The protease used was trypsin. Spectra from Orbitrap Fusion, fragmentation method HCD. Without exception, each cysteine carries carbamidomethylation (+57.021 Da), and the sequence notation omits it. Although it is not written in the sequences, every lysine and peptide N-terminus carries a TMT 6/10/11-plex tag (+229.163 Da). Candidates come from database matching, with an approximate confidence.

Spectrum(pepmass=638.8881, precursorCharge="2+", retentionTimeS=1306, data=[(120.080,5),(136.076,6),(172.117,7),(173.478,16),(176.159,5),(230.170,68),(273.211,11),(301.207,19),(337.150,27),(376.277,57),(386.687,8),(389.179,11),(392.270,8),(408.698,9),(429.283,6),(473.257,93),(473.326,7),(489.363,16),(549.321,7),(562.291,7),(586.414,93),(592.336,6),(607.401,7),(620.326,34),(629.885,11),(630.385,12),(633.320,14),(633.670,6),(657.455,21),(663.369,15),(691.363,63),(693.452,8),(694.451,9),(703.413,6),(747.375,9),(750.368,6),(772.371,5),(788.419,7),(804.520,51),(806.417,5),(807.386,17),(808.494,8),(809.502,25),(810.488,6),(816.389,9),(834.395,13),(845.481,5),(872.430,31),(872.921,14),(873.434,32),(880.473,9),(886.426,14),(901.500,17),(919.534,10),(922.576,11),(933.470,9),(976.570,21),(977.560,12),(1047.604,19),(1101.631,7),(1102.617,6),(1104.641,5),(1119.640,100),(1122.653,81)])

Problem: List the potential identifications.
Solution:
- AGDFAPLK, probability 0.99

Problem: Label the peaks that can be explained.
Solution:
376.277 → y1 +K
489.363 → y2 +L
586.414 → y3 +P
657.455 → y4 +A
804.520 → y5 +F
976.570 → y7 +GD
301.207 → b1 +A
473.257 → b3 +GD
620.326 → b4 +F
691.363 → b5 +A
788.419 → b6 +P
901.500 → b7 +L
273.211 → a1
663.369 → a5
629.885 → precursor-H2O++
120.080 → immonium F
230.170 → tag ion
630.385 → precursor-H2O++ isotope

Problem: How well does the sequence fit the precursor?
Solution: Calculated m/z 638.8869 implies an error of +1.9 ppm.

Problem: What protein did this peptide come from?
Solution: Carboxypeptidase (CHLRE_17g734900v5, A0A2K3CRC1), residues 501 to 508.

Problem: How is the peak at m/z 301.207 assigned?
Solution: mz=301.207; ion=b1; description=the first residue (A), charge 1+

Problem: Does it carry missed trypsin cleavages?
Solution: Zero.